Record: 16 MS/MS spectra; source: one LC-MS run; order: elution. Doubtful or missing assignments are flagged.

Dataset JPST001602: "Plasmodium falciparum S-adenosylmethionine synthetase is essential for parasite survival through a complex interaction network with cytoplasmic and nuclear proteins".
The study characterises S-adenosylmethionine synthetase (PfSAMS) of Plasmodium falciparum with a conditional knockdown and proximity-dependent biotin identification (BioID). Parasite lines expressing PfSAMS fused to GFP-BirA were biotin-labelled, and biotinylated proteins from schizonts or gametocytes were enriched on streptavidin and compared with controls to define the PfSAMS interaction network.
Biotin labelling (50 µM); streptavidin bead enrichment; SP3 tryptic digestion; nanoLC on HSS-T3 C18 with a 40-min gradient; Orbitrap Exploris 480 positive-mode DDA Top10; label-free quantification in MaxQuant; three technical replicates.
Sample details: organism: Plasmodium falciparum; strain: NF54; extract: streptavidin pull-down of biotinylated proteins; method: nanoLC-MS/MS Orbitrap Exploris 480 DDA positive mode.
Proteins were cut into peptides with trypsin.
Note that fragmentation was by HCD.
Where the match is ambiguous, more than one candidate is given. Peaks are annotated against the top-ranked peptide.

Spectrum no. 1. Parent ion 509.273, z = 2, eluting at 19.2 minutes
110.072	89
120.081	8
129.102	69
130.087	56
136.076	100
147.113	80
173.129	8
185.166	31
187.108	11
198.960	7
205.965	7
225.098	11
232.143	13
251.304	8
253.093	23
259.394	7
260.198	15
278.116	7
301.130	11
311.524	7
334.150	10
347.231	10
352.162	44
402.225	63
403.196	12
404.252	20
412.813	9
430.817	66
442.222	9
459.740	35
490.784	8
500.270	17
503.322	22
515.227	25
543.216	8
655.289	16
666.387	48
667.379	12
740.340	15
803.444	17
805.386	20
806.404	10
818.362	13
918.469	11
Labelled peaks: no ion series assigned
Proposed peptide: not identified

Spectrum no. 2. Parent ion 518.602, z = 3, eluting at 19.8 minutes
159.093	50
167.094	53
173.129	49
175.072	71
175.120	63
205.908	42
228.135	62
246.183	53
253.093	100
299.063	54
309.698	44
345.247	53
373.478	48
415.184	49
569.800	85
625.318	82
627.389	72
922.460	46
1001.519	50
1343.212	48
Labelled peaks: 246.183 = y2 +VK, 345.247 = y3 +V, 173.129 = y3(2+), 1001.519 = y9, 569.800 = y10(2+) +H, 175.072 = b2 +SS, 625.318 = y11-NH3(2+)
Proposed peptide: SSIQHGEENLNVVK - 0.60

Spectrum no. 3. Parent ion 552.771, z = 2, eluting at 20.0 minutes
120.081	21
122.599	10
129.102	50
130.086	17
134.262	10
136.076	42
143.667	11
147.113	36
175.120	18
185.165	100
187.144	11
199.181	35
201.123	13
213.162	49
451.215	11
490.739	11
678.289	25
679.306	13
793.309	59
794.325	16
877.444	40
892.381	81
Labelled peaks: no ion series assigned
Proposed peptide: unknown

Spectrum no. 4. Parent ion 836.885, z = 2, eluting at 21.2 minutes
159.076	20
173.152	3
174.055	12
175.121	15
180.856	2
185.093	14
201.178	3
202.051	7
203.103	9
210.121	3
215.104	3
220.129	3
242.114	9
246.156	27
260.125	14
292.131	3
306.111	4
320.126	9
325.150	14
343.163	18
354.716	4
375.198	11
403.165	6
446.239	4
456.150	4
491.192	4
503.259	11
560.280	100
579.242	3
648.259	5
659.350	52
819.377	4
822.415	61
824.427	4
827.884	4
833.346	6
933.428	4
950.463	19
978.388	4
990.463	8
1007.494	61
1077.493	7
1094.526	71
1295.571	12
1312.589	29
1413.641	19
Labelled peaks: no ion series assigned
Proposed peptide: no reliable match

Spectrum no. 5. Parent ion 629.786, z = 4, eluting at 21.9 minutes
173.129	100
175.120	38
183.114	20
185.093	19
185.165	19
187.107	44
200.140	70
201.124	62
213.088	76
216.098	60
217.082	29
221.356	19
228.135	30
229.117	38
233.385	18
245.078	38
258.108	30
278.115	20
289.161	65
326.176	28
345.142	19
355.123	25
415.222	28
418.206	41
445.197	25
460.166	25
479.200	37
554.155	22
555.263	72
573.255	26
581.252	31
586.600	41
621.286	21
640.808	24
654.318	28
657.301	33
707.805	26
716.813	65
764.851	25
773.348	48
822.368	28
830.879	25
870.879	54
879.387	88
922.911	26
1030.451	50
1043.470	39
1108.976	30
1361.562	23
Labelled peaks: no ion series assigned
Proposed peptide: no peptide assigned

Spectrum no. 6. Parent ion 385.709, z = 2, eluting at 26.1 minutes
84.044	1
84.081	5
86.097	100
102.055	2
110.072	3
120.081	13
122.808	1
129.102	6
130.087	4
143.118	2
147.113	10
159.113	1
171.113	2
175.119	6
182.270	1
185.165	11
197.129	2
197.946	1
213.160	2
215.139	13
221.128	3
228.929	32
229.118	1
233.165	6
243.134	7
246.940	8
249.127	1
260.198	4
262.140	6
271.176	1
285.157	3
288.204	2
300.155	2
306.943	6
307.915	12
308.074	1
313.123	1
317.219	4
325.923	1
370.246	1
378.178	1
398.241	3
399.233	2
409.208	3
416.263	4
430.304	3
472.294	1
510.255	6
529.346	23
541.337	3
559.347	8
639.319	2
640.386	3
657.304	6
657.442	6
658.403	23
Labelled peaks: no ion series assigned
Proposed peptide: unknown

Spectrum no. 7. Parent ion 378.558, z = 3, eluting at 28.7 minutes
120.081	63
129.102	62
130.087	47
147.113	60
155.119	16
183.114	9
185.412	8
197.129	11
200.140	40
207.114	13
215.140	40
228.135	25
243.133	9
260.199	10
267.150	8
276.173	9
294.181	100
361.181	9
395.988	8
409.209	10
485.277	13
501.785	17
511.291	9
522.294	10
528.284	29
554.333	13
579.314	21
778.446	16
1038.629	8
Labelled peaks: no ion series assigned
Proposed peptide: unknown

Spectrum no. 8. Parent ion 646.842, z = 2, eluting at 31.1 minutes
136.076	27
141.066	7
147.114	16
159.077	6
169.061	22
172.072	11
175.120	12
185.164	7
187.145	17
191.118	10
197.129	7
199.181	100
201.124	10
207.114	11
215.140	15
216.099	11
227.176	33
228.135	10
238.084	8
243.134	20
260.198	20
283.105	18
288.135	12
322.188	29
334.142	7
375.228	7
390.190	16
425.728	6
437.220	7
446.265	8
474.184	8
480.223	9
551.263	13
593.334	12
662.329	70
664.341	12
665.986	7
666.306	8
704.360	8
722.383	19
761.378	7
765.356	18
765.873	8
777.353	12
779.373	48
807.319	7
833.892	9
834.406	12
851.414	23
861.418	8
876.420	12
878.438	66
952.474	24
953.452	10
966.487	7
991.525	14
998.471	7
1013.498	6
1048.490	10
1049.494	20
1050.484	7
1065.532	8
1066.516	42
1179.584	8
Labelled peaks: 147.114 = y1 +K, 704.360 = y5, 851.414 = y6 +F, 952.474 = y7 +T, 1066.516 = y8 +N, 227.176 = b2 +II, 834.406 = y6-NH3, 1049.494 = y8-NH3, 199.181 = a2
Proposed peptide: IINTFHFLC[Carbamidomethyl]K - 0.80

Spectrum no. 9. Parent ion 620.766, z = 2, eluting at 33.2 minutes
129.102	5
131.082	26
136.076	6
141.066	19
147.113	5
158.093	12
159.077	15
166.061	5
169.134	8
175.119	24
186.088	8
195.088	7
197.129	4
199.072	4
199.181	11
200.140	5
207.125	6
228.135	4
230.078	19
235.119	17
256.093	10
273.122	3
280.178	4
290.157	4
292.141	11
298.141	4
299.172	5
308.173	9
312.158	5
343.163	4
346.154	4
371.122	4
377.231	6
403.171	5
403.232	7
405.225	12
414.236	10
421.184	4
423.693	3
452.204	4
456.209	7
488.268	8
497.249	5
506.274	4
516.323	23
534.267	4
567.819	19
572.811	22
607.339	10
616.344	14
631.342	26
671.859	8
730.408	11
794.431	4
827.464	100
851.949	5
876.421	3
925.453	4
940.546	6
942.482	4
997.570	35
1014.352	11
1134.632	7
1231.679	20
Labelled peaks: no ion series assigned
Proposed peptide: no reliable match

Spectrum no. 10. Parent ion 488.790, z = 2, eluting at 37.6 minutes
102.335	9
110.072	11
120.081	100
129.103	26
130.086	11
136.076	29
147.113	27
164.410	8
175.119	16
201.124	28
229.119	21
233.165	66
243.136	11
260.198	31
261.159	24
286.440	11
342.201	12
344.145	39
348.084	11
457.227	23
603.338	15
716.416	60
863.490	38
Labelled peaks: 147.113 = y1 +K, 260.198 = y2 +L, 716.416 = y6, 863.490 = y7 +F, 261.159 = b2 +LF, 129.103 = y1-H2O, 130.086 = y1-NH3, 233.165 = a2, 243.136 = internal IE, 342.201 = internal VIE, 457.227 = internal DVIE, 120.081 = immonium F
Proposed peptide: LFDVIELK - 0.85
Chemical formula: C47H77N9O13
Calculated monoisotopic mass: 975.5641 Da
Matched intensity: 68%
Order not shown by the fragments: D3-E6

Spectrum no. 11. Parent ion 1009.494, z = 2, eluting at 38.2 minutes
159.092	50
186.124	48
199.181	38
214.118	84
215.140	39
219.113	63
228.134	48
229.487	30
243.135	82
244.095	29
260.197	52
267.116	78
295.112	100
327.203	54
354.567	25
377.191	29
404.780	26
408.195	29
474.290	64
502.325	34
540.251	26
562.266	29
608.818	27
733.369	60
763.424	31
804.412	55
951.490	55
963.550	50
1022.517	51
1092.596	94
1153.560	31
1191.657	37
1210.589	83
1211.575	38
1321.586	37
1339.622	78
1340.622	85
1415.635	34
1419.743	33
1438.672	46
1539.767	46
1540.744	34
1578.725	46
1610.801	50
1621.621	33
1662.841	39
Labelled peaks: 951.490 = y8, 1415.635 = y12, 214.118 = b2 +NV, 327.203 = b3 +L, 1211.575 = y10-H2O, 1340.622 = y11-H2O, 186.124 = a2
Proposed peptide: NVLLYGEYDALFNETEK - 0.65
Probably co-isolated: ELLNENNVESLNFEIIK/2 at m/z 1009.52, with 243.135 = b2, 260.197 = y2, 502.325 = y4, 963.550 = y8, 1092.596 = y9, 1191.657 = y10, 1419.743 = y12, 1662.841 = y14

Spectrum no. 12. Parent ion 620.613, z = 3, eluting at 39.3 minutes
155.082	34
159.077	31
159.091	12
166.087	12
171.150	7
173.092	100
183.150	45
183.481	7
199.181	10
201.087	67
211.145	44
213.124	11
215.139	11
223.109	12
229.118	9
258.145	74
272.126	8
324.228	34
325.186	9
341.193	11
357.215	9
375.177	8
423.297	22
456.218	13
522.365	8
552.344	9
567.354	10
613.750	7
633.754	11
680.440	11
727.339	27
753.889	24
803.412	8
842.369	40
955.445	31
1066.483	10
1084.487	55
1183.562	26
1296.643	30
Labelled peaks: no ion series assigned
Proposed peptide: unassigned

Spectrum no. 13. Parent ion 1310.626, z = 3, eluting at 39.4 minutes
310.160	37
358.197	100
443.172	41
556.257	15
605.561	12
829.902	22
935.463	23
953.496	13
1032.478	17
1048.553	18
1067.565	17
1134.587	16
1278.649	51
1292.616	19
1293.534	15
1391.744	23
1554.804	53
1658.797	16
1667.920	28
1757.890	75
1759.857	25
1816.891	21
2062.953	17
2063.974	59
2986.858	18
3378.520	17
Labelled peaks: no ion series assigned
Proposed peptide: no confident match

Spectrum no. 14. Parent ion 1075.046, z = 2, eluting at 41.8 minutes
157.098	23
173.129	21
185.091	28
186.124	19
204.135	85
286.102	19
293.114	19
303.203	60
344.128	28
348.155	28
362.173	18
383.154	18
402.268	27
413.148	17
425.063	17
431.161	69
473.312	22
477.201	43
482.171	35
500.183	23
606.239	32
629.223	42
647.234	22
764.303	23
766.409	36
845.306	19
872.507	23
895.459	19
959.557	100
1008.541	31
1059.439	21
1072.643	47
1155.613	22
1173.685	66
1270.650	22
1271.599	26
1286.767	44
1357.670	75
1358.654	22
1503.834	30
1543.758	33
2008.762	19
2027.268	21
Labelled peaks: no ion series assigned
Proposed peptide: no reliable match

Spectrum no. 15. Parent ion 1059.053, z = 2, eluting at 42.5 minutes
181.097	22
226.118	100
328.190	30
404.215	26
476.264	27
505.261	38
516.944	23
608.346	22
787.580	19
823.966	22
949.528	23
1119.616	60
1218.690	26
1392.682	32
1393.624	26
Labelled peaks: 476.264 = y4, 949.528 = y9, 1119.616 = y11 +GL, 1218.690 = y12 +V, 328.190 = b3 +VID
Proposed peptide: VIDMYNYVGLSSSLVDTIK - 0.90
Chemical formula: C95H153N21O31S
Calculated monoisotopic mass: 2116.0762 Da
Matched intensity: 34%
Order not shown by the fragments: V1-D3, M4-Y7, G9-L10, S11-V15, D16-K19

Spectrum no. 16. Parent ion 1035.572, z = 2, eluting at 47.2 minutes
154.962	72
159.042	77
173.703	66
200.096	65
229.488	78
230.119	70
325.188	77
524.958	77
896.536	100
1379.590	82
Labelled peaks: 896.536 = b8
Proposed peptide: RLEALLAENSELKLGSGNR - 0.30